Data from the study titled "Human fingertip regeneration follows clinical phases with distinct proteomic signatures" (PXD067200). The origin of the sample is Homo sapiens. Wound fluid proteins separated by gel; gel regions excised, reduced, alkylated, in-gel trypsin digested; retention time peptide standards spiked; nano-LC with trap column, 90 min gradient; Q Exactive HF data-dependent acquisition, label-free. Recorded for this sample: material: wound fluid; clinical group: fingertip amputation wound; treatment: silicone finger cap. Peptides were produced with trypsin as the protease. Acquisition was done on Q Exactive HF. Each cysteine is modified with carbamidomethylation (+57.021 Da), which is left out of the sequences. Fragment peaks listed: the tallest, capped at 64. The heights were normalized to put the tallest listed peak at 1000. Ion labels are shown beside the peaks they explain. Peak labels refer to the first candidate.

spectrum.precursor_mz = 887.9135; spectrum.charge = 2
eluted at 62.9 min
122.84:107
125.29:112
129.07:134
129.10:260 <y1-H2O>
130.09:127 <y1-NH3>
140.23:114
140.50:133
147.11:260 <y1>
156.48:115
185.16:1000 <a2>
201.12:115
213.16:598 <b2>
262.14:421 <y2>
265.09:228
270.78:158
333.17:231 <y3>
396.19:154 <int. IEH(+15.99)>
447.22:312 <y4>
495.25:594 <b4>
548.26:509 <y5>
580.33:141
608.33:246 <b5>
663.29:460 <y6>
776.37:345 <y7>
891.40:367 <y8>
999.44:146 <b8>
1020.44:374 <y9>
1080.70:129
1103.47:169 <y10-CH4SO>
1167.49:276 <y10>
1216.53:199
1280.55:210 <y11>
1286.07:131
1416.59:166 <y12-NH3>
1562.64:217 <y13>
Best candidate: VIEH(+15.99)IM(+15.99)EDLDTNADK
Certainty: 75%
Other contenders: something unlisted (25%)